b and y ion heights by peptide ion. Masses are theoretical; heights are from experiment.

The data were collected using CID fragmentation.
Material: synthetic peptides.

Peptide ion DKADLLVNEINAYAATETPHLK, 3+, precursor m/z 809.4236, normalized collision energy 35
244.129[0.06] [b(2)]
272.142[0.03] [b(5)²⁺]
298.182[0.03] [y(5)²⁺]
315.166[0.10] [b(3)]
328.684[0.03] [b(6)²⁺]
378.219[0.02] [b(7)²⁺]
397.256[0.06] [y(3)]
413.227[0.11] [y(7)²⁺]
430.193[0.10] [b(4)]
435.240[0.03] [b(8)²⁺]
448.745[0.06] [y(8)²⁺]
484.264[0.06] [y(9)²⁺]
494.309[0.47] [y(4)]
499.761[0.06] [b(9)²⁺]
543.277[0.27] [b(5)]
556.303[0.06] [b(10)²⁺]
565.796[0.10] [y(10)²⁺]
595.356[0.52] [y(5)]
601.314[0.13] [y(11)²⁺]
613.325[0.08] [b(11)²⁺]
648.843[0.23] [b(12)²⁺]
656.361[0.34] [b(6)]
658.336[0.18] [y(12)²⁺]
714.878[0.13] [y(13)²⁺]
724.399[0.66] [y(6)]
730.375[0.21] [b(13)²⁺]
755.430[0.58] [b(7)]
765.894[0.44] [b(14)²⁺]
779.399[0.29] [y(14)²⁺]
801.412[0.53] [b(15)²⁺]
825.446[0.68] [y(7)]
836.420[0.19] [y(15)²⁺]
851.936[0.11] [b(16)²⁺]
869.473[0.16] [b(8)]
885.955[0.44] [y(16)²⁺]
896.484[1.00] [y(8)]
916.457[0.10] [b(17)²⁺]
942.497[0.60] [y(17)²⁺]
966.981[0.15] [b(18)²⁺]
967.521[0.97] [y(9)]
998.515[0.35] [b(9)]
1015.507[0.10] [b(19)²⁺]
1056.552[0.24] [y(19)²⁺]
1084.037[0.13] [b(20)²⁺]
1092.071[0.50] [y(20)²⁺]
1111.599[0.24] [b(10)]
1130.584[0.40] [y(10)]
1140.579[0.37] [b(21)²⁺]
1156.118[0.05] [y(21)²⁺]
1201.621[0.06] [y(11)]
1225.642[0.10] [b(11)]
1296.679[0.11] [b(12)]
1315.664[0.15] [y(12)]
1428.748[0.05] [y(13)]
1459.743[0.10] [b(13)]
1530.780[0.06] [b(14)]
1601.817[0.02] [b(15)]

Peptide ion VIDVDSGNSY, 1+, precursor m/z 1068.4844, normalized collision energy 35
328.187[0.03] [b(3)]
383.156[0.02] [y(3)]
427.255[0.05] [b(4)]
527.210[0.13] [y(5)]
542.282[0.16] [b(5)]
629.314[0.13] [b(6)]
642.237[0.22] [y(6)]
686.336[0.13] [b(7)]
741.305[0.14] [y(7)]
800.378[0.38] [b(8)]
856.332[0.21] [y(8)]
887.411[1.00] [b(9)]

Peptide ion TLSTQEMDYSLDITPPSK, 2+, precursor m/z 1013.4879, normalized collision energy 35
331.198[0.06] [y(3)]
403.219[0.02] [b(4)]
428.250[1.00] [y(4)]
479.266[0.01] [y(9)²⁺]
529.298[0.40] [y(5)]
531.277[0.04] [b(5)]
560.798[0.05] [y(10)²⁺]
642.382[0.11] [y(6)]
660.320[0.05] [b(6)]
683.832[0.02] [y(12)²⁺]
748.353[0.01] [y(13)²⁺]
757.409[0.26] [y(7)]
791.360[0.11] [b(7)]
812.382[0.05] [y(14)²⁺]
862.906[0.07] [y(15)²⁺]
870.493[0.23] [y(8)]
906.387[0.28] [b(8)]
957.525[0.44] [y(9)]
962.964[0.05] [y(17)²⁺]
1069.451[0.13] [b(9)]
1120.589[0.25] [y(10)]
1156.483[0.06] [b(10)]
1235.615[0.45] [y(11)]
1269.567[0.06] [b(11)]
1366.656[0.25] [y(12)]
1384.594[0.16] [b(12)]
1495.698[0.15] [y(13)]
1497.678[0.21] [b(13)]
1598.725[0.41] [b(14)]
1623.757[0.04] [y(14)]
1811.837[0.01] [y(16)]
1879.863[0.01] [b(17)]

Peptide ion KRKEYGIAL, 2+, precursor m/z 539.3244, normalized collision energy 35
203.139[0.05] [y(2)]
285.203[0.01] [b(2)]
353.206[0.01] [b(5)²⁺]
381.716[0.02] [b(6)²⁺]
413.298[0.03] [b(3)]
438.259[0.65] [b(7)²⁺]
473.777[1.00] [b(8)²⁺]
475.277[0.03] [y(8)²⁺]
705.404[0.05] [b(5)]
762.426[0.03] [b(6)]
793.445[0.02] [y(7)]
875.510[0.11] [b(7)]
946.547[0.01] [b(8)]

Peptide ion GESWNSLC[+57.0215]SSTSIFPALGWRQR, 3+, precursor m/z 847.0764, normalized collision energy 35
274.103[0.02] [b(3)]
351.693[0.03] [y(5)²⁺]
408.235[0.01] [y(6)²⁺]
443.754[0.02] [y(7)²⁺]
460.183[0.03] [b(4)]
492.280[0.20] [y(8)²⁺]
565.815[0.15] [y(9)²⁺]
574.226[0.03] [b(5)]
622.357[0.05] [y(10)²⁺]
645.358[0.04] [y(4)]
661.258[0.03] [b(6)]
665.873[0.10] [y(11)²⁺]
702.379[0.03] [y(5)]
716.396[0.11] [y(12)²⁺]
759.912[0.25] [y(13)²⁺]
774.342[0.12] [b(7)]
803.428[0.54] [y(14)²⁺]
815.464[0.24] [y(6)]
883.444[1.00] [y(15)²⁺]
886.501[0.04] [y(7)]
934.372[0.06] [b(8)]
939.986[0.25] [y(16)²⁺]
983.553[0.64] [y(8)]
1021.404[0.05] [b(9)]
1040.523[0.67] [y(18)²⁺]
1108.436[0.02] [b(10)]
1119.026[0.02] [b(20)²⁺]
1130.622[0.02] [y(9)]
1133.563[0.15] [y(19)²⁺]
1177.079[0.18] [y(20)²⁺]
1183.055[0.02] [b(21)²⁺]
1241.600[0.01] [y(21)²⁺]
1296.516[0.02] [b(12)]
1409.600[0.01] [b(13)]
1556.669[0.01] [b(14)]

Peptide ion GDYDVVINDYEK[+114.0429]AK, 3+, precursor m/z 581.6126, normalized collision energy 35
173.056[0.03] [b(2)]
218.150[0.01] [y(2)]
336.119[0.04] [b(3)]
376.701[0.04] [y(5)²⁺]
434.214[0.04] [y(6)²⁺]
451.146[0.07] [b(4)]
460.288[0.05] [y(3)]
491.235[0.18] [y(7)²⁺]
547.777[0.33] [y(8)²⁺]
550.214[0.20] [b(5)]
589.330[0.10] [y(4)]
597.312[0.53] [y(9)²⁺]
646.846[0.50] [y(10)²⁺]
649.283[0.09] [b(6)]
704.359[0.53] [y(11)²⁺]
752.394[0.05] [y(5)]
762.367[0.04] [b(7)]
763.344[0.04] [b(12)²⁺]
785.891[1.00] [y(12)²⁺]
867.421[0.04] [y(6)]
981.464[0.09] [y(7)]
1094.548[0.02] [y(8)]

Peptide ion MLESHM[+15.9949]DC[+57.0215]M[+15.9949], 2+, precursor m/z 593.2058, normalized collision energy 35
245.132[0.30] [b(2)]
326.084[0.64] [y(2)]
363.106[0.05] [y(5)²⁺]
374.174[0.10] [b(3)]
406.622[0.05] [y(6)²⁺]
430.667[0.05] [b(7)²⁺]
461.206[0.18] [b(4)]
471.144[0.17] [y(7)²⁺]
510.683[0.14] [b(8)²⁺]
527.686[0.55] [y(8)²⁺]
725.205[0.12] [y(5)]
745.301[0.13] [b(6)]
812.237[0.66] [y(6)]
860.328[0.80] [b(7)]
941.280[1.00] [y(7)]
1020.358[0.66] [b(8)]
1054.364[0.17] [y(8)]

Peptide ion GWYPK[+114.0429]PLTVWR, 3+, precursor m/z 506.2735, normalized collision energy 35
244.108[0.29] [b(2)]
281.161[0.01] [y(4)²⁺]
361.198[0.06] [y(2)]
373.685[0.12] [b(5)²⁺]
386.229[0.45] [y(6)²⁺]
407.171[0.26] [b(3)]
422.211[0.01] [b(6)²⁺]
460.267[0.05] [y(3)]
478.753[0.11] [b(7)²⁺]
529.277[0.03] [b(8)²⁺]
555.825[1.00] [y(8)²⁺]
561.314[0.13] [y(4)]
578.811[0.02] [b(9)²⁺]
637.356[0.73] [y(9)²⁺]
674.398[0.02] [y(5)]
746.362[0.14] [b(5)]
771.451[0.10] [y(6)]

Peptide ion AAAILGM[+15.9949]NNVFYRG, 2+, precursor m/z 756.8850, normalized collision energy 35
214.119[0.01] [b(3)]
232.140[0.05] [y(2)]
327.203[0.16] [b(4)]
395.204[0.29] [y(3)]
440.287[0.15] [b(5)]
497.308[0.04] [b(6)]
537.245[0.02] [y(9)²⁺]
542.272[0.80] [y(4)]
593.787[0.17] [y(10)²⁺]
641.341[0.15] [y(5)]
644.344[0.07] [b(7)]
650.329[0.29] [y(11)²⁺]
685.848[0.12] [y(12)²⁺]
719.369[0.40] [b(13)²⁺]
721.366[0.03] [y(13)²⁺]
869.426[0.14] [y(7)]
872.429[0.08] [b(9)]
971.498[0.52] [b(10)]
1016.462[0.13] [y(8)]
1073.483[1.00] [y(9)]
1118.566[0.21] [b(11)]
1186.567[0.39] [y(10)]
1281.630[0.16] [b(12)]
1299.651[0.02] [y(11)]

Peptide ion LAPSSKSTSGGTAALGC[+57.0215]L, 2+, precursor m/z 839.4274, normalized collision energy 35
349.154[0.02] [y(3)]
462.238[0.02] [y(4)]
533.275[0.02] [y(5)]
665.354[0.01] [b(15)²⁺]
747.367[1.00] [y(16)²⁺]
772.420[0.02] [b(8)]
773.880[0.05] [b(17)²⁺]
782.885[0.03] [y(17)²⁺]
819.403[0.02] [y(9)]
859.452[0.02] [b(9)]
906.435[0.02] [y(10)]
1074.543[0.02] [b(12)]
1094.515[0.02] [y(12)]
1145.580[0.04] [b(13)]
1216.617[0.05] [b(14)]
1329.701[0.07] [b(15)]
1386.722[0.02] [b(16)]